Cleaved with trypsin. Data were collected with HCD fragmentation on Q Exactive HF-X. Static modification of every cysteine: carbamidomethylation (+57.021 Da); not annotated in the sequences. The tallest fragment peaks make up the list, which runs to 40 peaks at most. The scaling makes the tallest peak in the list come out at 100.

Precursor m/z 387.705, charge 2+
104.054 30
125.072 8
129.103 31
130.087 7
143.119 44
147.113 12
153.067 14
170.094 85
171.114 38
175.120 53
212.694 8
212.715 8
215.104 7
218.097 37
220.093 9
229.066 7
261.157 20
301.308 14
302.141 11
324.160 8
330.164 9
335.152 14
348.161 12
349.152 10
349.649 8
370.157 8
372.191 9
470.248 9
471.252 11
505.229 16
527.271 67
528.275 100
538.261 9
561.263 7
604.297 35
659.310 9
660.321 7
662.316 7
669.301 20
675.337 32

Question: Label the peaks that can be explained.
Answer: 147.11 is y(1) +K | 261.16 is y(2) +N | 505.23 is y(4) +DE | 604.30 is y(5) +V | 675.34 is y(6) +A | 171.11 is b(2) +VA | 129.10 is y(1)-H2O | 130.09 is y(1)-NH3 | 372.19 is y(3)-H2O | 143.12 is a(2)

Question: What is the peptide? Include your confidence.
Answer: VAVDENK
Confidence in the match: 99%

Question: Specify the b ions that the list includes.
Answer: b2.

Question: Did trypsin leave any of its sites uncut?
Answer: None were missed.